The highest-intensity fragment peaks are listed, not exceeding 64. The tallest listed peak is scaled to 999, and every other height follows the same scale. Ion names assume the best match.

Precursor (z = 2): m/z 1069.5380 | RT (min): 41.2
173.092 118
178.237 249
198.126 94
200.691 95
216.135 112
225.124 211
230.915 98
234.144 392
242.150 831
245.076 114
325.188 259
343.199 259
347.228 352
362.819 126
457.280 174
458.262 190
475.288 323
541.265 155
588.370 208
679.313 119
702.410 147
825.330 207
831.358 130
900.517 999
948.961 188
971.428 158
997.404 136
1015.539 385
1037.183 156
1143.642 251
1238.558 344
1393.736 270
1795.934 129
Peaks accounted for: {"900.517": "y8", "242.150": "b2", "234.144": "y2", "1015.539": "y9", "347.228": "y3", "1238.558": "b11", "475.288": "y4", "1393.736": "y12", "343.199": "b3", "325.188": "b3-H2O", "1143.642": "y10", "225.124": "b2-NH3", "588.370": "y5", "458.262": "y4-NH3", "948.961": "y17++", "457.280": "y4-H2O", "702.410": "y6", "173.092": "int(TA)", "245.076": "int(DE)", "216.135": "y2-H2O"}
Possible peptides:
#1 LQTASDESYKDPTNIQLSK (high)
Chemical formula: C91H148N24O35
Calculated monoisotopic mass: 2137.0539 Da
Source protein: Spectrin alpha chain, non-erythrocytic 1 (Sptan1, A3KGU9)
Residues: 1571-1589
Measured neutral mass: 2137.061 Da
Order not shown by the fragments: L1-Q2, A4-E7, S8-Y9, P12-T13, S18-K19

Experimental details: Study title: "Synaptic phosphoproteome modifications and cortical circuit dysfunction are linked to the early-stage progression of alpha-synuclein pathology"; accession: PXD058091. The sample under study is from Mus musculus. Sample details: strain: C57; material: sensorimotor cortex homogenate; treatment: monomeric alpha-synuclein (control); time: 3 months post-injection; extract: phosphopeptide enrichment (PolyMAC). The digest was prepared with trypsin. The peptide ions were fragmented by HCD; the mass spectrometer was Orbitrap Fusion Lumos.